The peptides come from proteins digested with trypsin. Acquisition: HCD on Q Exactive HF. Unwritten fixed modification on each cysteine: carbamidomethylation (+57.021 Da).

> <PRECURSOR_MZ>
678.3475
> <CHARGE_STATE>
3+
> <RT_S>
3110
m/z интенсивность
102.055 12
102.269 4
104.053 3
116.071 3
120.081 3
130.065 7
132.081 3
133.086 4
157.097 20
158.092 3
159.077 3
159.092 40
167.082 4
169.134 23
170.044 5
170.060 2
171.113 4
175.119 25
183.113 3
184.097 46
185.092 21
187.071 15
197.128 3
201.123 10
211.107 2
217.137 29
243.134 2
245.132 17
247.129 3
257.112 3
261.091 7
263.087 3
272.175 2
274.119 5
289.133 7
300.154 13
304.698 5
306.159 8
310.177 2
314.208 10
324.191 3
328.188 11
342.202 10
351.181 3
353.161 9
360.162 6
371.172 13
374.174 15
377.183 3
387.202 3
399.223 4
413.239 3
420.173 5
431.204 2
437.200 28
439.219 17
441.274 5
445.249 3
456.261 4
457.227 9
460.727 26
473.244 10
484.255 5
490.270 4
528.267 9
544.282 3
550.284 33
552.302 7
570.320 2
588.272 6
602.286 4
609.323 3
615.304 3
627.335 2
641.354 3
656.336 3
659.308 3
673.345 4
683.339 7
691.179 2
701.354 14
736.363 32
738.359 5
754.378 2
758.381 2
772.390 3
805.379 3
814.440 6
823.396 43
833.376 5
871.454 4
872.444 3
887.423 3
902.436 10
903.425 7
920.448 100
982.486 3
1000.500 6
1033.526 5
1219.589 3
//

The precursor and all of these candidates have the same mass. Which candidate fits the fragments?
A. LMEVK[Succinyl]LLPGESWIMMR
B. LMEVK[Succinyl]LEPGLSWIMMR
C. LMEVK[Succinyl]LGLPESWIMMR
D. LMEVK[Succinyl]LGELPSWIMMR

D; LMEVK[Succinyl]LGELPSWIMMR.

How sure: very high
Peak assignments: y7 920.448 | y6 823.396 | imm W 159.092 | y4 550.284 | y5 736.363 | a2 217.137 | y3 437.200 | y7(2+) 460.727 | y1 175.119 | int PS 185.092 | int PS-CO 157.097 | b2 245.132 | int EVK[Succinyl]-H2O 439.219 | int GE 187.071 | b3 374.174 | b5 701.354 | int LGE 300.154 | int PSW 371.172 | imm E 102.055 | int VK[Succinyl] 328.188 | y7-H2O 902.436 | int K[Succinyl]L-CO 314.208 | int K[Succinyl]L 342.202 | b4 473.244 | int EVK[Succinyl] 457.227 | int K[Succinyl]LGE 528.267 | int PSW-H2O 353.161 | y2 306.159 | y7-NH3 903.425 | y2-NH3 289.133 | int ME 261.091 | b5-H2O 683.339 | int MEVK[Succinyl] 588.272 | b8 1000.500 | b6 814.440 | int SW 274.119 | int LPSW 484.255 | int VK[Succinyl]L 441.274 | y3-NH3 420.173 | y8 1033.526 | b7 871.454 | int LG 171.113 | int K[Succinyl]LG 399.223 | int PS-H2O 167.082 | b8-H2O 982.486 | y10 1219.589 | y1-NH3 158.092 | int GE-CO 159.077 | y12-NH3(2+) 772.390 | a4 445.249 | int LGEL 413.239 | imm M 104.053 | int MM 263.087 | int SWI 387.202 | b5(2+) 351.181 | y6-H2O 805.379 | int EL 243.134